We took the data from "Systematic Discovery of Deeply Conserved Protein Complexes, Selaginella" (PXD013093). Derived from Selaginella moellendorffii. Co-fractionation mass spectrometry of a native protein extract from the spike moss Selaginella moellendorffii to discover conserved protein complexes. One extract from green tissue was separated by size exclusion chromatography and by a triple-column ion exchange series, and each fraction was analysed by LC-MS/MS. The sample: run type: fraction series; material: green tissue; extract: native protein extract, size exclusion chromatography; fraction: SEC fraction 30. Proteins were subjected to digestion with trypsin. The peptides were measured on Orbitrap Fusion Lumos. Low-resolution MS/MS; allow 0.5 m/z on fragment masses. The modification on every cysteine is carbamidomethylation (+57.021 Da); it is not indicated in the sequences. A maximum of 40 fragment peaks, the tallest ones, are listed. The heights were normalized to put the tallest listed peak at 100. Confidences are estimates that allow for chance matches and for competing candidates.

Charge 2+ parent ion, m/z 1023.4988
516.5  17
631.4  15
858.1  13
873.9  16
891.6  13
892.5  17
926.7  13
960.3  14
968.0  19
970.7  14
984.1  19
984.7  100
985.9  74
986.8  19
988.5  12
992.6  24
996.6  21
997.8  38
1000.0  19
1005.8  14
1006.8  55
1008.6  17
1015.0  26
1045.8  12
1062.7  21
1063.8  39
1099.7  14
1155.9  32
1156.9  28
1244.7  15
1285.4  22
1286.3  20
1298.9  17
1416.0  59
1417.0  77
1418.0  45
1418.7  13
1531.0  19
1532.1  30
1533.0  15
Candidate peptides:
#1 ATQSQDPYGNPNTGVLLDR | very likely
Chemical formula: C86H136N26O32
Calculated monoisotopic mass: 2044.9814 Da
Mass error: +0.8 ppm
Protein: Laminin G domain-containing protein (SELMODRAFT_445106, D8SFM0)
Taxon: Selaginella moellendorffii
Neutral mass: 2044.983 Da
Annotated peaks:
- 984.7: y9
- 1155.9: y11 +GN
- 1416.0: y13 +PY
- 1531.0: y14 +D
- 873.9: y16^2 +SQ
- 631.4: b6
- 891.6: b8 +PY
- 1062.7: b10 +GN
- 516.5: b5 or y4
- 1015.0: p-18^2
- 985.9: y9 M+1
- 1156.9: y11 M+1